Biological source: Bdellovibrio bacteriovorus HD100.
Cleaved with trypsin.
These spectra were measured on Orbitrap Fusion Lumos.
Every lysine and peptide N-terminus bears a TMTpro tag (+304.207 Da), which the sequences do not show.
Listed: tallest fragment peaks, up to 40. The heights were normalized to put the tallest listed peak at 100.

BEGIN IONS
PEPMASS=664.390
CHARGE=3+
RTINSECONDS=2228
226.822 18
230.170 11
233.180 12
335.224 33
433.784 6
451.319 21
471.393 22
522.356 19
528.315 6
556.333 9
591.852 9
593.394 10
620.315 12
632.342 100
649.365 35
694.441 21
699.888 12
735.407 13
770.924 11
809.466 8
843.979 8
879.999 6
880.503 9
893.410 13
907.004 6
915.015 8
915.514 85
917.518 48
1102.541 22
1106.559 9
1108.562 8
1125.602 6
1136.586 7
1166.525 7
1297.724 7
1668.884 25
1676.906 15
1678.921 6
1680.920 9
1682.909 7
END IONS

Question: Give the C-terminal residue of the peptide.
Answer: It is lysine (K).

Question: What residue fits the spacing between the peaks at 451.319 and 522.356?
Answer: Taking the difference yields 71.037, in agreement with alanine (A), residue mass 71.037.

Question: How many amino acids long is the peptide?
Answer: A total of 11 residues.

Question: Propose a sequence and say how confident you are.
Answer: {"KESGTADTAAK": 0.99}

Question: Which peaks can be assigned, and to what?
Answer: 451.32 (y1), 522.36 (y2), 593.39 (y3), 694.44 (y4), 809.47 (y5), 880.50 (y6), 1125.60 (y9), 433.78 (b2 2+), 556.33 (b5 2+), 591.85 (b6 2+), 1297.72 (b7), 649.37 (b7 2+), 699.89 (b8 2+), 735.41 (b9 2+), 770.92 (b10 2+)

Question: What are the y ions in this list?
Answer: y1, y2, y3, y4, y5, y6 and y9.

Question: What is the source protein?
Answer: Glutamine transport system substrate-binding protein (glnH, Q6MPM3), residues 22 to 32.

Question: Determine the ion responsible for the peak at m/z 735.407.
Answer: You are looking at b9 2+ at m/z 735.407, which corresponds to the first 9 residues (KESGTADTA), charge 2+.